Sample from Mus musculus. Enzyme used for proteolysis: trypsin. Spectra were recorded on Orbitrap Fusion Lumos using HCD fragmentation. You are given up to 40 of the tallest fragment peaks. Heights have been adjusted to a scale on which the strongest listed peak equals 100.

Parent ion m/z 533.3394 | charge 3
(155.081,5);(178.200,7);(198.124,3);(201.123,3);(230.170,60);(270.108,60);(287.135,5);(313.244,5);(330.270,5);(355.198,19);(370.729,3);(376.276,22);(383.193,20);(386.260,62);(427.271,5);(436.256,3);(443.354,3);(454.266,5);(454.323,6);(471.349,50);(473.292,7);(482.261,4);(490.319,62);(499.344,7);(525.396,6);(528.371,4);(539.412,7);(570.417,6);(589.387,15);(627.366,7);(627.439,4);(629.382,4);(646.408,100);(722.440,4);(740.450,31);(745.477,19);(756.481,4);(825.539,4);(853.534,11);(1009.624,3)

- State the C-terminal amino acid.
  Lysine (K)

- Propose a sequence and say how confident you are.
  1. LK[+229.1629]PGDLVGVNK[+229.1629] [99%]

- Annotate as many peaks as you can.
  155.081 is int PG, 230.170 is cleaved tag, 270.108 is int PGD, 370.729 is b5(2+), 376.276 is y1, 383.193 is int PGDL, 427.271 is b6(2+), 443.354 is a2, 454.323 is b2-NH3, 471.349 is b2, 473.292 is y2-NH3, 482.261 is int PGDLV, 490.319 is y2, 589.387 is y3, 627.366 is int K[+229.1629]PGD, 629.382 is y4-NH3, 646.408 is y4, 722.440 is b5-H2O, 740.450 is b5, 745.477 is y5, 825.539 is a6, 853.534 is b6, 1009.624 is b8

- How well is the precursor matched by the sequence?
  The error is -0.3 ppm, given a calculated m/z of 533.3396.

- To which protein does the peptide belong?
  26S proteasome regulatory subunit 6A (Psmc3, O88685), residues 148 to 158.